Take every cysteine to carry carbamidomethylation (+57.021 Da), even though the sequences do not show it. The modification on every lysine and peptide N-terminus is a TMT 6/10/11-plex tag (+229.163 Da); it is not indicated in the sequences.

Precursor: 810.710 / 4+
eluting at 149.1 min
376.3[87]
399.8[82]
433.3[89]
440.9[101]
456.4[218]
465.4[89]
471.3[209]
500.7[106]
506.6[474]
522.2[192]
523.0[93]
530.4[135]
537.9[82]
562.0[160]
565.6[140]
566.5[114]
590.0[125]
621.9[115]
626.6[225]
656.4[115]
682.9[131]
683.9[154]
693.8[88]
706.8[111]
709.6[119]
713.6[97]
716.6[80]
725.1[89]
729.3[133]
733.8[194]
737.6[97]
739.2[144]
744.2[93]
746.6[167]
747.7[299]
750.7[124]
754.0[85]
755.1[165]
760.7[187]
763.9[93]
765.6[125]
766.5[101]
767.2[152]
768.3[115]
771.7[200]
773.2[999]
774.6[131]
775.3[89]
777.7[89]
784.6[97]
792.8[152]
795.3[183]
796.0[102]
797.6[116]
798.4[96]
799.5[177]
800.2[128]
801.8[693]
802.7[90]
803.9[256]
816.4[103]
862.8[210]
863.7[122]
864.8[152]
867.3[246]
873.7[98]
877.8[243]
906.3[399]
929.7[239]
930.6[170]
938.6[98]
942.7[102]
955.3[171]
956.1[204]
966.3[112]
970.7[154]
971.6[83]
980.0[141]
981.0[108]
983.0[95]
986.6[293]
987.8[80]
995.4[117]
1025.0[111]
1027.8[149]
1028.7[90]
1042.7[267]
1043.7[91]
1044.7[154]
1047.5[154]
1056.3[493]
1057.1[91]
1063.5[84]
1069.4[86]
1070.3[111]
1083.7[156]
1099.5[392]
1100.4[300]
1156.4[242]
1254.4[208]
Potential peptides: {"QIPFTILSGDQGFLELENQFKK": "99%"}
Elemental formula: C142[13C]12H242N31[15N]3O41 | Intensity explained: 21% | Bond coverage: 10 of 21 | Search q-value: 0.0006 | From protein: E3 SUMO-protein ligase ZNF451 (ZNF451, Q9Y4E5) | Stretches of unproven order: Q1-I2, P3-I6, D10-Q11, F13-E15, E17-K21
Marked peaks: 376.3 y1; 471.3 b2; 733.8 y2 or y15+++; 744.2 b12++; 906.3 y11++; 929.7 b6; 930.6 b6 M+1; 938.6 b15++; 995.4 b16++; 1027.8 y13++; 1042.7 b7; 1043.7 b7 M+1; 1056.3 y14++; 1099.5 y15++; 1156.4 y16++; 1254.4 b20++ or y18-H2O++

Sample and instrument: Sample species: Homo sapiens. The enzyme used for digestion was trypsin. Measured on Orbitrap Fusion Lumos (CID). Low-resolution MS/MS; allow 0.5 m/z on fragment masses.